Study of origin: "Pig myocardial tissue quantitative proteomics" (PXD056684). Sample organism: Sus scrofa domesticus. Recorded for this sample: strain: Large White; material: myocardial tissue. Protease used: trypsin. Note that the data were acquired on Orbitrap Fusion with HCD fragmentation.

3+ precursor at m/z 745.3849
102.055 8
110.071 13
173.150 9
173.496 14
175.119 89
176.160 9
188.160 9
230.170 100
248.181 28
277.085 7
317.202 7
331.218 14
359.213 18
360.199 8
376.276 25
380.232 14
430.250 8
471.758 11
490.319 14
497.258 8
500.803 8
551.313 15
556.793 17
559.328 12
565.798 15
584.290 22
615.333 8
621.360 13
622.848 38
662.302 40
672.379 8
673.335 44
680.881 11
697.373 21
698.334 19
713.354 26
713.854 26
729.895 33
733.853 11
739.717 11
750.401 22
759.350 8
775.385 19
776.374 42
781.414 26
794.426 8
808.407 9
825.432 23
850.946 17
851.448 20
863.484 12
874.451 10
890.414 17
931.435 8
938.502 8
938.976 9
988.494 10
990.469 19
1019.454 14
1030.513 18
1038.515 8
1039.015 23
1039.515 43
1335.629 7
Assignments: y1+ +R 175.119; y6+ 776.374; y8+ +VD 990.469; y11++ +VK[+229.1629]D 781.414; b1+ +[+229.1629]-E 359.213; b2+ +A 430.250; b4+ +QD 673.335; b7++ +VK[+229.1629]D 622.848; b8++ +V 672.379; b9++ +D 729.895; b11++ +QN 850.946; b14++ +LMD 1030.513; y6-NH3+ 759.350; a1+ 331.218; precursor-NH3+++ 739.717; imm. E 102.055; cleaved tag 230.170; b11++ M+1 851.448
Proposed peptides: {"[+229.1629]-EAQDVK[+229.1629]DVDQNLMDR": "99%"}
Modified residues: a TMT 6/10/11-plex tag on the N-terminus and a TMT 6/10/11-plex tag on K6 | Formula: C87[13C]8H158N24[15N]2O33S | Monoisotopic mass: 2233.1414 Da | Bond coverage: 8 of 14 | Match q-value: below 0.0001 | Neutral mass: 2233.133 Da | Stretches of unproven order: Q3-D4, V5-D7, Q10-N11, L12-D14